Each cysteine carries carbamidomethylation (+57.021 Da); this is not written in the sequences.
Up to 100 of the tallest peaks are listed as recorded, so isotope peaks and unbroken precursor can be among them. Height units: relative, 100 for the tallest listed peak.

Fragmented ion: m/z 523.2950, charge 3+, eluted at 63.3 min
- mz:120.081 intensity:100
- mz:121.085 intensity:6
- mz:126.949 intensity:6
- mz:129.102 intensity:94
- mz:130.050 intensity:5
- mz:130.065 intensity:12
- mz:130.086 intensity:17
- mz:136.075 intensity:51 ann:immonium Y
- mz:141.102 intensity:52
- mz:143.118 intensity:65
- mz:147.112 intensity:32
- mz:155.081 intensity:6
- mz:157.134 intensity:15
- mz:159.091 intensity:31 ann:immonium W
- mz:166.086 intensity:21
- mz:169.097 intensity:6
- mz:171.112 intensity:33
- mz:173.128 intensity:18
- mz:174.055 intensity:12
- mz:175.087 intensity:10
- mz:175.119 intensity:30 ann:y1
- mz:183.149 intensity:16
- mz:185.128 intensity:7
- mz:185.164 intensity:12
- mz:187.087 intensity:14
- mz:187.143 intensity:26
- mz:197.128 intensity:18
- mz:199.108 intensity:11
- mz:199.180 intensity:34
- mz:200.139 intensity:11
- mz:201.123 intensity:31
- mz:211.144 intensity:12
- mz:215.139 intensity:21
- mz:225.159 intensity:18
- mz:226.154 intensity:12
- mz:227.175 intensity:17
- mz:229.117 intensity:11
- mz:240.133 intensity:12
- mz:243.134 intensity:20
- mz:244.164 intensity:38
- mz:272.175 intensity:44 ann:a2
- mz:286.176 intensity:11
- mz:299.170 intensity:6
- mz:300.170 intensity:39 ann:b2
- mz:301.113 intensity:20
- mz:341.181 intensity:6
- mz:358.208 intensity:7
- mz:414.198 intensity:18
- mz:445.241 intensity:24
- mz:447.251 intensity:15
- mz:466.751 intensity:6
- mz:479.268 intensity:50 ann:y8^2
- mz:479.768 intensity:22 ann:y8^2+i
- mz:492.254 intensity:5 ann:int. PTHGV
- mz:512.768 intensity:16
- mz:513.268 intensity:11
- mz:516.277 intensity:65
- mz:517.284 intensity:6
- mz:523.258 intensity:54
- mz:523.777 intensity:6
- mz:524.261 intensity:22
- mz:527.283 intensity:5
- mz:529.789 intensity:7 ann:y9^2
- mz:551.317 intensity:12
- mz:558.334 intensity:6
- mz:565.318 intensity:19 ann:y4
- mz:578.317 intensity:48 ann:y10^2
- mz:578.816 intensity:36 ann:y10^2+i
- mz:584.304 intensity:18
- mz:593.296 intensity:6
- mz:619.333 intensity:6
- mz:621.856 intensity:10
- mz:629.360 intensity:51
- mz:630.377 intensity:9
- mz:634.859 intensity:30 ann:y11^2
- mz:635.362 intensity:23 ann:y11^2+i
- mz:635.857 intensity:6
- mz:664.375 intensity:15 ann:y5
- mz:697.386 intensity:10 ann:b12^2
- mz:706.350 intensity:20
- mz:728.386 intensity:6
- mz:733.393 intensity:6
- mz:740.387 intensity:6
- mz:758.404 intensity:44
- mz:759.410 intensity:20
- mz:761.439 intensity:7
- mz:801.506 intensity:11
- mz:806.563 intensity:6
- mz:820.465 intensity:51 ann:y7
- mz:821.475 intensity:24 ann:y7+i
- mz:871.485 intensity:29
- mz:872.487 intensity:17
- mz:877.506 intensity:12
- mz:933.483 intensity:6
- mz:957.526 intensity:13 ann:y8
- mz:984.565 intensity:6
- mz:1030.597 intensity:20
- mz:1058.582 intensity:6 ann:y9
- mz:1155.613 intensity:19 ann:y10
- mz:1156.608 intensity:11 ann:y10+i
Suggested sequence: IWIPTHGVVNIYR (prob. 99%)
Chemical formula: C75H114N20O17 | Calculated mass: 1566.8671 Da | Mass error: -2.5 ppm | Share of listed intensity explained: 28% | Bonds covered: 8 of 12 | Protein's organism: Stylophora pistillata | Stretches of unproven order: I1-W2, G7-V8, N10-Y12

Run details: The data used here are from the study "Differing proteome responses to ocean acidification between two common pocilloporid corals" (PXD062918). Sampled organism(s): Stylophora pistillata. Conditions of this sample: material: whole body tissue; treatment: seawater pCO2 ~940 ppm; time: 62 days; medium: seawater at 28 C; method: Q Exactive HF, label-free. Peptides were produced with trypsin as the protease. Ions fragmented via HCD.